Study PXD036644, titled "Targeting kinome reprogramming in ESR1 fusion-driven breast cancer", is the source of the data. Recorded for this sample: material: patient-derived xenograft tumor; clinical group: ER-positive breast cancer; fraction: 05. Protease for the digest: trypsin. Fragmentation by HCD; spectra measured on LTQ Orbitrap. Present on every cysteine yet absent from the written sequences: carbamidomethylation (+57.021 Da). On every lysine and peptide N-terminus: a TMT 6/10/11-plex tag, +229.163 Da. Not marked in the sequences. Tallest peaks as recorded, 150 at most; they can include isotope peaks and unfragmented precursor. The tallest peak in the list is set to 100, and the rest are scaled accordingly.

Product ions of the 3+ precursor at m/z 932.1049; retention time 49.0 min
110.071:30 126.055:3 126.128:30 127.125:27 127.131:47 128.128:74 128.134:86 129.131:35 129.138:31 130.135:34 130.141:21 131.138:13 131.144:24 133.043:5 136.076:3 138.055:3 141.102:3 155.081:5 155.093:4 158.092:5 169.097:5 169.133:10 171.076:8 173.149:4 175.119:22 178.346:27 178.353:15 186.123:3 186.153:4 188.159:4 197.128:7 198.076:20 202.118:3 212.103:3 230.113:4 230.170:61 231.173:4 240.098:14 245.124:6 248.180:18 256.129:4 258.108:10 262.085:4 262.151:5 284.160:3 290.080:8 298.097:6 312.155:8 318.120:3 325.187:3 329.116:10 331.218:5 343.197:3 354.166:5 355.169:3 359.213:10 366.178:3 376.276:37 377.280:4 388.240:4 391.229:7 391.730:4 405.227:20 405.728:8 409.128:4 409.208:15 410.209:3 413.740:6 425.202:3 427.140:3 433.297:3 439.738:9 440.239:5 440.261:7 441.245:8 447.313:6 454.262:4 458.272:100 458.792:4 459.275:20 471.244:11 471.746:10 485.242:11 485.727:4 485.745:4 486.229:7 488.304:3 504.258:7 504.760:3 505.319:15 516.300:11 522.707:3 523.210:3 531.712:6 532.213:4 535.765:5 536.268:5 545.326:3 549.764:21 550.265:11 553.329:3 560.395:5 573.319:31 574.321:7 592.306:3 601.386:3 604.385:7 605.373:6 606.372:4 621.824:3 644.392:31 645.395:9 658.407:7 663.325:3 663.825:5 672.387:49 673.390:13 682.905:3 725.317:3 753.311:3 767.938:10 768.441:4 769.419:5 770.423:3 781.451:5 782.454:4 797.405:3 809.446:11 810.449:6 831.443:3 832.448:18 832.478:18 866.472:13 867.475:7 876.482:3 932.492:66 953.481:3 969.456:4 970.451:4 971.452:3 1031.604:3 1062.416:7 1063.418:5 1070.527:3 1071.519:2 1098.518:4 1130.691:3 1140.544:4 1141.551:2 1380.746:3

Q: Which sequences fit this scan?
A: GTQGVHCEINVDDCNPPVDPVSR
Match confidence: 0.99

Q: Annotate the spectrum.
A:
- 175.119: y1
- 262.151: y2
- 458.272: y4
- 769.419: y7
- 866.472: y8
- 1140.544: y10
- 388.240: b2
- 516.300: b3
- 573.319: b4
- 672.387: b5
- 809.446: b6
- 405.227: b6++
- 485.242: b7++
- 1098.518: b8
- 549.764: b8++
- 663.325: b10++
- 158.092: y1-NH3
- 245.124: y2-NH3
- 440.261: y4-H2O
- 441.245: y4-NH3
- 488.304: a3
- 545.326: a4
- 644.392: a5
- 781.451: a6
- 1070.527: a8
- 284.160: internal-PVS
- 312.155: internal-PVD
- 409.128: internal-HCE-H2O
- 409.208: internal-PPVD
- 427.140: internal-HCE
- 110.071: H immonium
- 133.043: C(cam) immonium
- 230.170: cleaved tag
- 126.128: reporter
- 127.125: reporter
- 127.131: reporter
- 128.128: reporter
- 128.134: reporter
- 129.131: reporter
- 129.138: reporter
- 130.135: reporter
- 130.141: reporter
- 131.138: reporter
- 131.144: reporter
- 231.173: cleaved tag M+1
- 405.728: b6++ M+1
- 410.209: internal-PPVD M+1
- 459.275: y4 M+1
- 485.745: b7++ M+1
- 550.265: b8++ M+1
- 574.321: b4 M+1
- 645.395: a5 M+1
- 663.825: b10++ M+1
- 673.390: b5 M+1
- 770.423: y7 M+1
- 782.454: a6 M+1
- 810.449: b6 M+1
- 867.475: y8 M+1
- 1141.551: y10 M+1

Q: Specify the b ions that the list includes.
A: b2, b3, b4, b5, b6, b7, b8 and b10.